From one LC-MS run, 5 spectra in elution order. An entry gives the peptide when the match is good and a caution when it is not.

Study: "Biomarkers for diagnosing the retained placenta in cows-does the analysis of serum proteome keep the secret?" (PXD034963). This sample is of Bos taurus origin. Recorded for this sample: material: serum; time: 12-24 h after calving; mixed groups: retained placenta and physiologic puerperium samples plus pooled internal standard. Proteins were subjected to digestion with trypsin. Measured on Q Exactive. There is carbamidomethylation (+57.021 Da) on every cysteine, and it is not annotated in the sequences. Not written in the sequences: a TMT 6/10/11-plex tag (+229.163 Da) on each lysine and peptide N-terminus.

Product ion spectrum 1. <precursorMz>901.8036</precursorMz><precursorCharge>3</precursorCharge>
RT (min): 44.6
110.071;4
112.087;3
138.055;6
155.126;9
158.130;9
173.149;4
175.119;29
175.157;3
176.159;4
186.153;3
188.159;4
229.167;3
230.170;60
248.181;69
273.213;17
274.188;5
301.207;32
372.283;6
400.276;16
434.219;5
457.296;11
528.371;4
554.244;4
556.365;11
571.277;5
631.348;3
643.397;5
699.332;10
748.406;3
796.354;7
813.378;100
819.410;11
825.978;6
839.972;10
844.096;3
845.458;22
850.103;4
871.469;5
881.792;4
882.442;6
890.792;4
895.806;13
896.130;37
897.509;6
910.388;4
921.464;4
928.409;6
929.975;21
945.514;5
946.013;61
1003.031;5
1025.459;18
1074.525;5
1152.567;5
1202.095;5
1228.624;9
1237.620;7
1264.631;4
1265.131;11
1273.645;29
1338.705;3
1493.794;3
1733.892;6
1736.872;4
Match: unassigned
Precursor neutral mass: 2702.389 Da

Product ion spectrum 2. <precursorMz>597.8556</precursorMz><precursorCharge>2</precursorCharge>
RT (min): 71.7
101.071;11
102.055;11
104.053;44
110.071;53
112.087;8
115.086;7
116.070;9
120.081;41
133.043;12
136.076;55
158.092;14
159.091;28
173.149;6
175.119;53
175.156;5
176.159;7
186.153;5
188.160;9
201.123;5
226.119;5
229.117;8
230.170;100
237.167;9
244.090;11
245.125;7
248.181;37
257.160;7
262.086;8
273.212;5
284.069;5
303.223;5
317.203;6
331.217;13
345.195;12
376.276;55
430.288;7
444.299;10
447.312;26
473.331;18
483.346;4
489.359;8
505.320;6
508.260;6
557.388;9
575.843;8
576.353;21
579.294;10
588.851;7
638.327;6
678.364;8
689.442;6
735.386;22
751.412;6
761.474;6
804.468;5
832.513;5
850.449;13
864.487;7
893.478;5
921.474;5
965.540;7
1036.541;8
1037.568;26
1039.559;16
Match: unidentified
Precursor neutral mass: 1193.697 Da

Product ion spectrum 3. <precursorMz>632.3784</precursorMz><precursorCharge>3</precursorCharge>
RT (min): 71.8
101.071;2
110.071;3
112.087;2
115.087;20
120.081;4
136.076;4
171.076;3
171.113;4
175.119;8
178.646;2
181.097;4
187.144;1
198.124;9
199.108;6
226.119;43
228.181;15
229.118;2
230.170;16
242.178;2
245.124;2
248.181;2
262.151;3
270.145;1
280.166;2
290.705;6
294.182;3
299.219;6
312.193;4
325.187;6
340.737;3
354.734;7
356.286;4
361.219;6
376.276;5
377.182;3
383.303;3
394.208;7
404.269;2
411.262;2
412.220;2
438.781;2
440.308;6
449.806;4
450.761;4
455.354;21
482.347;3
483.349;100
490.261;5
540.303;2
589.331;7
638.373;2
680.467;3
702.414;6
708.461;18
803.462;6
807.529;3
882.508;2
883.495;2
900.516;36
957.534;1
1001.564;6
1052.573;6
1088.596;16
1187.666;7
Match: no confident match
Precursor neutral mass: 1894.113 Da

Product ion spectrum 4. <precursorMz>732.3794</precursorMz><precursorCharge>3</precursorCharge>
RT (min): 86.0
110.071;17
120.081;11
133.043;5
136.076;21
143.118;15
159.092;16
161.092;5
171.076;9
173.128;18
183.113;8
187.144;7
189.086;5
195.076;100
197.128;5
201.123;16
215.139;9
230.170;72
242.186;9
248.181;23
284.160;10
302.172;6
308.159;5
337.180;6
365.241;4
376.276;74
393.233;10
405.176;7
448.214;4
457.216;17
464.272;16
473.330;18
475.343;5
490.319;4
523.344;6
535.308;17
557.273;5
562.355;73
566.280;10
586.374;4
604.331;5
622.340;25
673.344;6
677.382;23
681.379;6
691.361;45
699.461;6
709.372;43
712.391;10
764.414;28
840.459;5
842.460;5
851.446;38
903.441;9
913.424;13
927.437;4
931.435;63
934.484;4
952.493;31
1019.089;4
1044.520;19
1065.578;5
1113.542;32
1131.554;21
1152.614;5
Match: unassigned
Precursor neutral mass: 2194.116 Da

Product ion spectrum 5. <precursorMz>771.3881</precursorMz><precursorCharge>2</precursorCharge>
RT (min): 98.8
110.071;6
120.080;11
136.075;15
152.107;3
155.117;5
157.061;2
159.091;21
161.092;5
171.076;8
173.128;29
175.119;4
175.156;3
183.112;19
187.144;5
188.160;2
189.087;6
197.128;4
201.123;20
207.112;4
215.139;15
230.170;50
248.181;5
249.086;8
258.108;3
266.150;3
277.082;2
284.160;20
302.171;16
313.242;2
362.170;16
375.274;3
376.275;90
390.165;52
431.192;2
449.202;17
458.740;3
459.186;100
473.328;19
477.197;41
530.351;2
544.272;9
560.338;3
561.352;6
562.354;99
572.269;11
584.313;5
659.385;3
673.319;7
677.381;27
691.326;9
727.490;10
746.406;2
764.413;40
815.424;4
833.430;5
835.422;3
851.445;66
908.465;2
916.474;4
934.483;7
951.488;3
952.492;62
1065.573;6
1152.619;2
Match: none found
Precursor neutral mass: 1540.762 Da